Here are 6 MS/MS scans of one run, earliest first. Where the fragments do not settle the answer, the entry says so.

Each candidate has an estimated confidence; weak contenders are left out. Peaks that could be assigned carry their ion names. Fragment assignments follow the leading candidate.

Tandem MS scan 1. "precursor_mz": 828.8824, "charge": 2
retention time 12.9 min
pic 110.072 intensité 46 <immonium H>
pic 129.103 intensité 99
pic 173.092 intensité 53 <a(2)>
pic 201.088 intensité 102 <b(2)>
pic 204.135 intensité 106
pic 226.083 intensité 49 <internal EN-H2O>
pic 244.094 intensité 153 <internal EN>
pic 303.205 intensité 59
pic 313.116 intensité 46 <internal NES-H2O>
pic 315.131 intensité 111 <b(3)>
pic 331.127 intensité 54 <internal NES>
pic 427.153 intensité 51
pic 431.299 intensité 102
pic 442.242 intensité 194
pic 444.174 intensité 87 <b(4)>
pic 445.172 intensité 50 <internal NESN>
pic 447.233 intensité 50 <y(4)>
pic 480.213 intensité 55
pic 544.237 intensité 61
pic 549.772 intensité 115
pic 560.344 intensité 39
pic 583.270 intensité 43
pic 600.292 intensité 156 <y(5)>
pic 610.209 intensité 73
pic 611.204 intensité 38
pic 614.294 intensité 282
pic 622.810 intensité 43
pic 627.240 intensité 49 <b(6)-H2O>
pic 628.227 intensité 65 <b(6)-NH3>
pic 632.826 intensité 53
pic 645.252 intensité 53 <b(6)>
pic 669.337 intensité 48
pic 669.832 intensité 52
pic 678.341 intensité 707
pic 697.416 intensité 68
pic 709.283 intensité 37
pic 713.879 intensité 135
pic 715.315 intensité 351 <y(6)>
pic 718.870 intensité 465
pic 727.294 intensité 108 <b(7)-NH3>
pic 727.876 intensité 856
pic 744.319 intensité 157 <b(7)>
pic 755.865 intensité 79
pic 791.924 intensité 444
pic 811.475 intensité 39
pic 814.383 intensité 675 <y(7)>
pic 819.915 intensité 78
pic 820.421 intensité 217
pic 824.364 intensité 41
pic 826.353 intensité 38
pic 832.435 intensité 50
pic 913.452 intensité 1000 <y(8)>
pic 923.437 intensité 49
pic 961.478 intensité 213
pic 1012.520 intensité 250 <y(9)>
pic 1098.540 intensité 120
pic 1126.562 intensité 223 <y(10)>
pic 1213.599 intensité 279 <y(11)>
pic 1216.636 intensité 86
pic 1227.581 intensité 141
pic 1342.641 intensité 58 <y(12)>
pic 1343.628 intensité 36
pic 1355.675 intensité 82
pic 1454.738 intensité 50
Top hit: AENESNVVVDH[Oxidation]GQSR (confidence 90%)
PTMs: oxidation on H11; Molecular formula: C65H105N23O28; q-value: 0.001; Measured neutral mass: 1655.750 Da; Order not fixed by the main ion series: A1-E2, G12-R15

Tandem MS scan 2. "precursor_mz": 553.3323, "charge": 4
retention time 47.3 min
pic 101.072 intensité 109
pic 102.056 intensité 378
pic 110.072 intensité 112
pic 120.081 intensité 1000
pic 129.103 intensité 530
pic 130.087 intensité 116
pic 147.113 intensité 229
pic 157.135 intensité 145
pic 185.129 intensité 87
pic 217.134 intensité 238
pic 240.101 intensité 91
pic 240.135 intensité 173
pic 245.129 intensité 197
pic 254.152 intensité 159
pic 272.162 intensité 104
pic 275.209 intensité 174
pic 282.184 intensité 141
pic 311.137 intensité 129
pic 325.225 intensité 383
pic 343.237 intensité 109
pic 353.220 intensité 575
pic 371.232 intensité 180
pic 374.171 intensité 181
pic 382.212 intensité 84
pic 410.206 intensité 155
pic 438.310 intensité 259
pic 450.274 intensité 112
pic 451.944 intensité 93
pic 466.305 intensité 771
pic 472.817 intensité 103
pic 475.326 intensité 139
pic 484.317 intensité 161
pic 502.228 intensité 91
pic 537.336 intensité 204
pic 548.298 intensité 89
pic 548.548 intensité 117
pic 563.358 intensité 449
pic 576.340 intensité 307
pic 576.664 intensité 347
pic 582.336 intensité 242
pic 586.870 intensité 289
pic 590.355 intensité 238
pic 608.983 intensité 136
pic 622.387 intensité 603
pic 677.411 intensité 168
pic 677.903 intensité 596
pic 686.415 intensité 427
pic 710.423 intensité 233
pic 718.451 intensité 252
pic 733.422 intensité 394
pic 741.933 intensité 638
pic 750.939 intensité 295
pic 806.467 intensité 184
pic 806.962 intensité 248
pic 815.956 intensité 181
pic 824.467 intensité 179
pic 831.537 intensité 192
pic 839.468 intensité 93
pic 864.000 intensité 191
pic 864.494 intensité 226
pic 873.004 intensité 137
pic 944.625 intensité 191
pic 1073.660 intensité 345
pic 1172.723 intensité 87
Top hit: not identified
Measured neutral mass: 2209.300 Da

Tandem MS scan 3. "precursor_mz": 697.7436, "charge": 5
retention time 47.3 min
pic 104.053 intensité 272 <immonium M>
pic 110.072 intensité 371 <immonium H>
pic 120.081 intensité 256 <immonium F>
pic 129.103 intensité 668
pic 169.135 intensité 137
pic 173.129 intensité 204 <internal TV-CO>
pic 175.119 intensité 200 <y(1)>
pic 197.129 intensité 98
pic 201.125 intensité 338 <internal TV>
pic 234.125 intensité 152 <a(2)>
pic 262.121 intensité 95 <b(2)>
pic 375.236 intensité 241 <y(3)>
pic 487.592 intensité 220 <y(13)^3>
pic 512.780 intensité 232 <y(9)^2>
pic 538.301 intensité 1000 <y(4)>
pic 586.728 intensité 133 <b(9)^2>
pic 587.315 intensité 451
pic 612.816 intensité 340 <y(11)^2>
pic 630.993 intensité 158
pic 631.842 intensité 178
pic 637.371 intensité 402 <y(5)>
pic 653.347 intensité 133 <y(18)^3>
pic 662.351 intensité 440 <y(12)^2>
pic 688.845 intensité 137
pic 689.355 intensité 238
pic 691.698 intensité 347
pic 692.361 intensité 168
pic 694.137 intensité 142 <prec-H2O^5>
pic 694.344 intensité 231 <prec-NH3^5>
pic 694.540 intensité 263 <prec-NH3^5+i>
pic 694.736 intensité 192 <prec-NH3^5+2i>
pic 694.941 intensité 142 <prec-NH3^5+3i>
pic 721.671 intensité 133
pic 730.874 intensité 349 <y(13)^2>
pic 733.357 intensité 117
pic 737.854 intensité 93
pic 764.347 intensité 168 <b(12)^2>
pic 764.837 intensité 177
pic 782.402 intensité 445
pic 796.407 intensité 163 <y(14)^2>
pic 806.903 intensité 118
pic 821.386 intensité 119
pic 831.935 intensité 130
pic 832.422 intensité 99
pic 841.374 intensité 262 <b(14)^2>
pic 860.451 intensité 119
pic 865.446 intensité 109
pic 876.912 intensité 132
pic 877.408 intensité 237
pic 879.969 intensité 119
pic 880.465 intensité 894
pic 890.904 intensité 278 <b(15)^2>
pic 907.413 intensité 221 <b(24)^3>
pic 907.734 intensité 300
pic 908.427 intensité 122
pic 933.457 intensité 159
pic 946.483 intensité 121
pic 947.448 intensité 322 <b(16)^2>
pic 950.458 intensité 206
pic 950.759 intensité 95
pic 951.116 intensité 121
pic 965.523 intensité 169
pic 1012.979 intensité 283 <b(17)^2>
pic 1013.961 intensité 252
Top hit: NFGSWLYHEILEPGVLMHVAESGDKVYTVR, carrying a calcium ion in place of two protons (+37.947 Da) at an undetermined site (confidence 90%)
Measured neutral mass: 3483.682 Da

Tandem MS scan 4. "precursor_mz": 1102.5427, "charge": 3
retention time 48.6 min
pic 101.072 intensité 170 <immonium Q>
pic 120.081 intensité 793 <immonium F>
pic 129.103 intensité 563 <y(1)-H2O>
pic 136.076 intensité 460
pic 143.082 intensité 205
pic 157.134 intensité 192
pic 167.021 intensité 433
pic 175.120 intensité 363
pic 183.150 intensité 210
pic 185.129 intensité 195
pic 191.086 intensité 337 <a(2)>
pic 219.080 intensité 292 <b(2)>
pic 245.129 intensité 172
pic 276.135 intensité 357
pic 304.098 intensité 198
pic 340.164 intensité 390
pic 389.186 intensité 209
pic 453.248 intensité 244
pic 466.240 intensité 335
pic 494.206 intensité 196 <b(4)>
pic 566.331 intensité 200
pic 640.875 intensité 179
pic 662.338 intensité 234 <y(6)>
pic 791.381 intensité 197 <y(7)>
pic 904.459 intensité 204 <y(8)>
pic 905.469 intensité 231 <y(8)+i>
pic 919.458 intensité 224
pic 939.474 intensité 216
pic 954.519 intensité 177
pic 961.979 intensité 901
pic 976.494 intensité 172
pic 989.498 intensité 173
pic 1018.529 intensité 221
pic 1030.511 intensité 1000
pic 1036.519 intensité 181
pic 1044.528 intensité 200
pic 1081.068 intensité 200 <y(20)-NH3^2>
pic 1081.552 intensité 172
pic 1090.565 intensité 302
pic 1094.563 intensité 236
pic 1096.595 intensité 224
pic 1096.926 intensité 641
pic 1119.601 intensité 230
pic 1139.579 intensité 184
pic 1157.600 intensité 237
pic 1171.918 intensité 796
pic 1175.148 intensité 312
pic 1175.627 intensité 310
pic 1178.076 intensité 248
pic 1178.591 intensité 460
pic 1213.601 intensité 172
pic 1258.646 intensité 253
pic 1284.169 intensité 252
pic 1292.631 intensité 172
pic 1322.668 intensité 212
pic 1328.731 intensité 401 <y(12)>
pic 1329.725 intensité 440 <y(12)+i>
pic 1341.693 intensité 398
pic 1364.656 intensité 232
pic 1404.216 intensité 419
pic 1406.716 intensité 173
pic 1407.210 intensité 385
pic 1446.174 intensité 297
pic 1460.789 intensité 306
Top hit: SMFQMNSMGLEISGKGFMPITLIEGDETIK picked at isotope +1 (confidence 35%); or SMFQMN[Deamidated]SMGLEISGKGFMPITLIEGDETIK (confidence 25%)
Measured neutral mass: 3304.606 Da (M+1 peak)

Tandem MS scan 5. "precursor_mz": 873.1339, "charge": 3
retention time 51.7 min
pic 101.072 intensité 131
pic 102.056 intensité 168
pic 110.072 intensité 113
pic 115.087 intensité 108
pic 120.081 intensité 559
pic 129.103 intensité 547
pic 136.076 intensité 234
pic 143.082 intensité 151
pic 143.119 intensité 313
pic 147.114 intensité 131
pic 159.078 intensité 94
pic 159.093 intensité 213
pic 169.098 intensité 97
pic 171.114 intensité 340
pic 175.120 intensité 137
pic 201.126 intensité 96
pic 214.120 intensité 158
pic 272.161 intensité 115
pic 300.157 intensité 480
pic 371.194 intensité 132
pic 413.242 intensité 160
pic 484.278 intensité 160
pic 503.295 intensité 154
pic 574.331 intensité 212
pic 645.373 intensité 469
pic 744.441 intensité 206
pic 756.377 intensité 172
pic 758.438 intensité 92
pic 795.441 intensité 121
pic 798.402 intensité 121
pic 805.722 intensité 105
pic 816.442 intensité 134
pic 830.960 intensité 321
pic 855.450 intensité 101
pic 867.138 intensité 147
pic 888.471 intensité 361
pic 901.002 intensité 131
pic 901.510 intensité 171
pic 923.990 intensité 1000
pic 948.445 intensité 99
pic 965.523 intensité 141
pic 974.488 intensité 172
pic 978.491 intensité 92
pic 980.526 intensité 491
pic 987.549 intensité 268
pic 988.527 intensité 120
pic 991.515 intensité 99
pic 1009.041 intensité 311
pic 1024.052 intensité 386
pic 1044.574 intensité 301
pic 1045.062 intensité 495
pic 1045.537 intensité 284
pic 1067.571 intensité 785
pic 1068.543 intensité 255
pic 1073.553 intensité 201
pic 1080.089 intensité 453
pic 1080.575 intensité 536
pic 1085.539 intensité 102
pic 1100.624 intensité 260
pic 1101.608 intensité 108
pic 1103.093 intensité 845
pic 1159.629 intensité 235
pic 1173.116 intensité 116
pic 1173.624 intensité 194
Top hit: unassigned
Measured neutral mass: 2616.380 Da

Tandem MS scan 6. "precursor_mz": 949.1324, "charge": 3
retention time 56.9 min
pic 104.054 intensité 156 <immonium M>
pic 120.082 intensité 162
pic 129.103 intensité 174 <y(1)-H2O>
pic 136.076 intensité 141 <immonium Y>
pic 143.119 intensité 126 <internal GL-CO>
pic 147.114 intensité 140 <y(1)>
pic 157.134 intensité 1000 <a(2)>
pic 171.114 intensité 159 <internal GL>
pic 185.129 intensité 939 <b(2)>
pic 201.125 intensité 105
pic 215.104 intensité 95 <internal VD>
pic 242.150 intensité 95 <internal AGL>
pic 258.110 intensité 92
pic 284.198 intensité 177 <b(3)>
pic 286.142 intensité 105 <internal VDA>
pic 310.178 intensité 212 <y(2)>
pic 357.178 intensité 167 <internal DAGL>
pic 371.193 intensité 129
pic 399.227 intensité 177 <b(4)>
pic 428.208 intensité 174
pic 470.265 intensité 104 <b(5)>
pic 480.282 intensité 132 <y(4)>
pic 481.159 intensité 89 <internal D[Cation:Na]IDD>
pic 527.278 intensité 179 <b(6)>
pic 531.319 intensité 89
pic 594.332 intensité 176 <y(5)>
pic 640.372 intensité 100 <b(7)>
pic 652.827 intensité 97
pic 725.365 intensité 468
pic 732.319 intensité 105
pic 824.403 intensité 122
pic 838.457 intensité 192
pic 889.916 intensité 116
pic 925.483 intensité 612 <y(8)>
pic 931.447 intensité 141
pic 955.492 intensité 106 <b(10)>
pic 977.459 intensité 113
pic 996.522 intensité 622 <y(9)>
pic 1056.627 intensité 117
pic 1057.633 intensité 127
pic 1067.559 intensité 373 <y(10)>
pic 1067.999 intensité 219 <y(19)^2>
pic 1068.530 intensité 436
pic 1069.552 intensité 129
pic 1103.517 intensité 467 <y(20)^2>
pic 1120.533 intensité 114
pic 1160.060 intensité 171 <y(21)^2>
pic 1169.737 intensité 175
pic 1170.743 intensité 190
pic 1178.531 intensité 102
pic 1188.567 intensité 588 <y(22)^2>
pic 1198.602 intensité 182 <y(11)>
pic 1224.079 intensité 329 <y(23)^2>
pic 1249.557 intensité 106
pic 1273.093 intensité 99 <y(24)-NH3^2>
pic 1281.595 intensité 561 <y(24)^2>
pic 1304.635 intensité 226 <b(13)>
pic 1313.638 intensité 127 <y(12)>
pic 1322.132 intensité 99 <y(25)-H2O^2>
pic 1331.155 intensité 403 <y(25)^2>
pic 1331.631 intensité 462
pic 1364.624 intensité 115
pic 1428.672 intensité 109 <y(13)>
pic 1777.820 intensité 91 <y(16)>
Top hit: AIVDAGLADEIVDIDDMAAAIM[Oxidation]NGLYK + a sodium ion in place of a proton (+21.982 Da) (site open) (confidence 90%)
Measured neutral mass: 2844.375 Da

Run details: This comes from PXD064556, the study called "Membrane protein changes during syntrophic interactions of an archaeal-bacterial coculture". Species in the dataset: Nitratidesulfovibrio vulgaris str. Hildenborough and Methanococcus maripaludis S2. Protease: trypsin. Mass spectrometer Orbitrap Exploris 480, fragmentation HCD.